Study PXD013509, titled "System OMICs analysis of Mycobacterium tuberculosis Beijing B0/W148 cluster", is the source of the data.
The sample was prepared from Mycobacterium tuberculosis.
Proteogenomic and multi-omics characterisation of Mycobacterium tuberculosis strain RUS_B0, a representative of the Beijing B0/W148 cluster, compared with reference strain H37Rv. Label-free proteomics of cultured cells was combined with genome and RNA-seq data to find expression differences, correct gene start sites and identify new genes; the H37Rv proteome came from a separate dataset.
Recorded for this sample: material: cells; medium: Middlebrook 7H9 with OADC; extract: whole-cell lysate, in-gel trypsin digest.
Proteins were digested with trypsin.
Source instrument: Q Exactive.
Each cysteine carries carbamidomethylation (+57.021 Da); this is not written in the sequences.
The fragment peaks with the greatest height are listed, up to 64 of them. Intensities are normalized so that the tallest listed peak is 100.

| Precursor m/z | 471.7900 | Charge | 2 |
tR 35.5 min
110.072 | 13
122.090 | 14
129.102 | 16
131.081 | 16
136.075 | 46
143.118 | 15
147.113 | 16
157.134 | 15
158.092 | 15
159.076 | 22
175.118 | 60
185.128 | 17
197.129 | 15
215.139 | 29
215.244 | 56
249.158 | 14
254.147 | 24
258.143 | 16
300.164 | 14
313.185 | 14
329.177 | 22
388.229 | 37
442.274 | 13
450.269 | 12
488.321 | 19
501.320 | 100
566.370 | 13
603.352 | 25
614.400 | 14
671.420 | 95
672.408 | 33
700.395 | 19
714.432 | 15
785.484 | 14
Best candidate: ASLGIIAAAR
Confidence: confident
Modified residues: none
Molecular formula: C41H75N13O12
Explained intensity: 55%
Organism: Mycobacterium tuberculosis
Observed mass: 941.565 Da
Peak assignments: [(175.118, "y1"), (388.229, "y4"), (501.320, "y5"), (614.400, "y6"), (671.420, "y7"), (159.076, "b2"), (329.177, "b4"), (442.274, "b5"), (158.092, "y1-NH3"), (300.164, "y3-NH3"), (254.147, "b3-H2O"), (131.081, "a2"), (157.134, "internal-IA-CO"), (185.128, "internal-IA"), (258.143, "internal-SLG")]